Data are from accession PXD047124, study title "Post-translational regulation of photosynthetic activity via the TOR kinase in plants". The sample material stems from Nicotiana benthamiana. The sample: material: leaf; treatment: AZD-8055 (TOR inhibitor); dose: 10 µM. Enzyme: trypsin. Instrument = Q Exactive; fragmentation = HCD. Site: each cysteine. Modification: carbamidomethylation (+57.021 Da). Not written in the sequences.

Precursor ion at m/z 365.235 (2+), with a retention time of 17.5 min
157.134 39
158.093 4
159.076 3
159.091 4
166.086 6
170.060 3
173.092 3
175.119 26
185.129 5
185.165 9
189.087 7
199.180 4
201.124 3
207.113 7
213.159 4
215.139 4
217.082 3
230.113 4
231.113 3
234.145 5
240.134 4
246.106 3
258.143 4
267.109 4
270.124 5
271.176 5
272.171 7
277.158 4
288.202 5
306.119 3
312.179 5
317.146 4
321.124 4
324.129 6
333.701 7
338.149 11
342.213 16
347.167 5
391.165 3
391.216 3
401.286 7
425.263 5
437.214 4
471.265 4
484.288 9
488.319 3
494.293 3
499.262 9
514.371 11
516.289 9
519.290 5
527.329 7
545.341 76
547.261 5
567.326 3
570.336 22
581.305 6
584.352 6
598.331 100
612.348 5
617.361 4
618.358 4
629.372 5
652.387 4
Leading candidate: AIGSLIR
Assignment confidence: almost certain
Intensity explained: 32%
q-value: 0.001
Precursor neutral mass: 728.455 Da
Order not shown by the fragments: A1-I2
Peak annotations:
157.134 39 a2+
158.093 4 y1-NH3+
159.076 3 ?
159.091 4 ?
166.086 6 ?
170.060 3 ?
173.092 3 ?
175.119 26 y1+
185.129 5 b2+
185.165 9 ?
189.087 7 ?
199.180 4 ?
201.124 3 ?
207.113 7 ?
213.159 4 ?
215.139 4 ?
217.082 3 ?
230.113 4 ?
231.113 3 ?
234.145 5 ?
240.134 4 internal-IGS-H2O
246.106 3 ?
258.143 4 internal-IGS
267.109 4 ?
270.124 5 ?
271.176 5 y2-NH3+
272.171 7 ?
277.158 4 ?
288.202 5 y2+
306.119 3 ?
312.179 5 ?
317.146 4 ?
321.124 4 ?
324.129 6 ?
333.701 7 ?
338.149 11 ?
342.213 16 ?
347.167 5 ?
391.165 3 ?
391.216 3 ?
401.286 7 y3+
425.263 5 ?
437.214 4 ?
471.265 4 ?
484.288 9 ?
488.319 3 y4+
494.293 3 ?
499.262 9 ?
514.371 11 ?
516.289 9 ?
519.290 5 ?
527.329 7 y5-H2O+
545.341 76 y5+
547.261 5 ?
567.326 3 ?
570.336 22 ?
581.305 6 ?
584.352 6 ?
598.331 100 ?
612.348 5 ?
617.361 4 ?
618.358 4 ?
629.372 5 ?
652.387 4 ?